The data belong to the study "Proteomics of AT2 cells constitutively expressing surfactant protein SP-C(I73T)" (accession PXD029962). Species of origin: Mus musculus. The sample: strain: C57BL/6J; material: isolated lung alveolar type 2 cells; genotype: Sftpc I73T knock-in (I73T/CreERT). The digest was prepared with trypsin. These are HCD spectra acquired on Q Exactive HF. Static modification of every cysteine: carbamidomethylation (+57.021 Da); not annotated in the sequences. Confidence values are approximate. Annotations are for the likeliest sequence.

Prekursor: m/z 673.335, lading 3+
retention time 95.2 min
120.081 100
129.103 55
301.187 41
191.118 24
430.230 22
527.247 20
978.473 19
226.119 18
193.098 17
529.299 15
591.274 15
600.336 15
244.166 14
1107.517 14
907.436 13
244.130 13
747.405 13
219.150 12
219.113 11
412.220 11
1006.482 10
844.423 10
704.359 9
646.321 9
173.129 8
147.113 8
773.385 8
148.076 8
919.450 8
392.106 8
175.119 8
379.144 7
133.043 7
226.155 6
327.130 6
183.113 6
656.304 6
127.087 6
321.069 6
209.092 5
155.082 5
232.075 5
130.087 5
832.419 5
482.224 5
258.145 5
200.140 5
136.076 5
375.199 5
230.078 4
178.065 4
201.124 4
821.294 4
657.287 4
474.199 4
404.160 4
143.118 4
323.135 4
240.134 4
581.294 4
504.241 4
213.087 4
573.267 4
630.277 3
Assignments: 175.119 = y1 +R | 375.199 = y3 +AE | 504.241 = y4 +E | 591.274 = y5 +S | 704.359 = y6 +L | 832.419 = y7 +Q | 919.450 = y8 +S | 1006.482 = y9 +S | 230.078 = b2 +DN | 573.267 = y5-H2O
Ranking: {"DNSGIQVANLSSQLSEAER": 0.90}
Calculated monoisotopic mass: 2016.9712 Da
Organism: Mus musculus